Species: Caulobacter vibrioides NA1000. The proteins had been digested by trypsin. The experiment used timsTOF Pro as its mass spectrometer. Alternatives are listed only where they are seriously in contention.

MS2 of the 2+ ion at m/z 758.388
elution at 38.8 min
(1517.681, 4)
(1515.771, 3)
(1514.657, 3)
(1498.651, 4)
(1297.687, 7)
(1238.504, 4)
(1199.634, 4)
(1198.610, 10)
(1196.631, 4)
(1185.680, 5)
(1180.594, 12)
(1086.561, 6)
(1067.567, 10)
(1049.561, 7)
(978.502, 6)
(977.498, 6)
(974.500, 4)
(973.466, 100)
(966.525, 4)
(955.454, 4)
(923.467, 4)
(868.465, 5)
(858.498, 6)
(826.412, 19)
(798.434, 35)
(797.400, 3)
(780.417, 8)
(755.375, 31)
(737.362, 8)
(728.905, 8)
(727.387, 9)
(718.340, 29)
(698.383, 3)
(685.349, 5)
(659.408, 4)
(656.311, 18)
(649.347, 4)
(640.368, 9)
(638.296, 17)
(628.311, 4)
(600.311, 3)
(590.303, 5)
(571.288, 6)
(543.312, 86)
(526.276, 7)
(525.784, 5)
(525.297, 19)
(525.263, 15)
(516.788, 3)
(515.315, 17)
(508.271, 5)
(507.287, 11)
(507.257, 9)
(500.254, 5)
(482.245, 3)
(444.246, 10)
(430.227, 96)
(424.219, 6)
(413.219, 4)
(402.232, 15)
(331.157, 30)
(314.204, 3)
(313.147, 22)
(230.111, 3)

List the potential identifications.
TTQVIPGTPATMVAE, secure, 99%

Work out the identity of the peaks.
718.34 y7, 973.47 y10, 1086.56 y11, 331.16 b3, 430.23 b4, 543.31 b5, 640.37 b6, 798.43 b8, 966.53 b10, 1067.57 b11, 1198.61 b12, 1297.69 b13, 955.45 y10-H2O, 313.15 b3-H2O, 525.30 b5-H2O, 780.42 b8-H2O, 1049.56 b11-H2O, 1180.59 b12-H2O, 402.23 a4, 515.32 a5, 1515.77 precursor, 230.11 int(TQ), 424.22 int(PGTPA), 500.25 int(PATMV), 525.26 int(PGTPAT), 571.29 int(PATMVA)

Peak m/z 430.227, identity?
For m/z 430.227, the assignment is b4: the first 4 residues (TTQV), charge 1+.

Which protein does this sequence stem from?
Cell division protein DipM (dipM, A0A0H3C9Q9), residues 227 to 241.